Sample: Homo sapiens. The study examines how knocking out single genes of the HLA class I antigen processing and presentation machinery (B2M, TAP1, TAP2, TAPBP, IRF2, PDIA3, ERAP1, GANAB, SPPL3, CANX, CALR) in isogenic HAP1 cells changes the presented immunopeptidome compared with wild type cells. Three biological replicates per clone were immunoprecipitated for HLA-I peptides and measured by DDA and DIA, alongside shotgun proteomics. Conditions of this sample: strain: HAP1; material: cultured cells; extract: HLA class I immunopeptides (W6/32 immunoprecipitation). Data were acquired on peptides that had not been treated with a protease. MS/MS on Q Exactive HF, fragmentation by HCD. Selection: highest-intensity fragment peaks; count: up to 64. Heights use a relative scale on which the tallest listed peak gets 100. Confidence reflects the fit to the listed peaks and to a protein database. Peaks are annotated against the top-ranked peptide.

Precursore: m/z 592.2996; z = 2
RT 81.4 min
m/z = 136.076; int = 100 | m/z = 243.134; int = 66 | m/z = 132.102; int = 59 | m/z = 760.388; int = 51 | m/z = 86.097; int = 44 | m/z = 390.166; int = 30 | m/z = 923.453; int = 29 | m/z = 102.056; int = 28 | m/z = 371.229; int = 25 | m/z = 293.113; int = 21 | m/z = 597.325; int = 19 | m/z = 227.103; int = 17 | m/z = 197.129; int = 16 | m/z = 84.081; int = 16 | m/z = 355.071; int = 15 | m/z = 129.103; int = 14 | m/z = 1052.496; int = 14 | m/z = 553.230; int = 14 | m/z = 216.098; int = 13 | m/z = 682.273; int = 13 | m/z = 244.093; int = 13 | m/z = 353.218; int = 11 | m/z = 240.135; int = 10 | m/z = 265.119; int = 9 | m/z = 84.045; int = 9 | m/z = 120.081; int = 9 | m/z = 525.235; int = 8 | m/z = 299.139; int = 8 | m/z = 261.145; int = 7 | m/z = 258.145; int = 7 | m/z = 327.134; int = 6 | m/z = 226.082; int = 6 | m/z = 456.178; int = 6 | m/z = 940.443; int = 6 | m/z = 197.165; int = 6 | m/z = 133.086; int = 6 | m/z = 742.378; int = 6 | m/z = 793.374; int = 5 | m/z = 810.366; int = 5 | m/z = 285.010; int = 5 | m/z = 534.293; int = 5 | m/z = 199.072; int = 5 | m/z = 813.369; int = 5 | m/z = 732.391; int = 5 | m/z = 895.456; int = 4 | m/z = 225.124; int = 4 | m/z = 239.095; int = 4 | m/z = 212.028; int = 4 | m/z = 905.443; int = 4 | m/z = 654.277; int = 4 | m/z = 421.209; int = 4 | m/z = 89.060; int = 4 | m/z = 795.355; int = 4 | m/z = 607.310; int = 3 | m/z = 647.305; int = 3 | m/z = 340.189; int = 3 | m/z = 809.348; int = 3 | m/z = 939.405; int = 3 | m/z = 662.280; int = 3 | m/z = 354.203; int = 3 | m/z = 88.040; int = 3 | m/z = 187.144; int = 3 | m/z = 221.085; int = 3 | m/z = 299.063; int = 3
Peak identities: y1 +L at 132.102; y2 +E at 261.145; y6 at 813.369; b2 +KE at 258.145; b3 +L at 371.229; b5 +PE at 597.325; b6 +Y at 760.388; b7 +Y at 923.453; b8 +E at 1052.496; y2-18 at 243.134; y6-18 at 795.355; b2-18 at 240.135; b3-18 at 353.218; b3-17 at 354.203; b6-18 at 742.378; b7-18 at 905.443; a6 at 732.391; a7 at 895.456; int. PE at 227.103; int. EY-28 at 265.119; int. EY at 293.113; int. YY-28 at 299.139; int. YY at 327.134; int. ELP at 340.189; int. PEY at 390.166; int. EYY at 456.178; int. PEYY at 553.230; int. PEYYE at 682.273; imm E-18 at 84.045; imm K-17 at 84.081; imm L/I at 86.097; imm E at 102.056; imm Y at 136.076
Proposed sequence: KELPEYYEL [firm]
Modifications: none
Molecular formula: C56H82N10O18
Explained intensity: 78%
Backbone bonds with an ion: 6 of 8
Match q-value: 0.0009
Neutral mass: 1182.585 Da
Order not shown by the fragments: K1-E2, P4-E5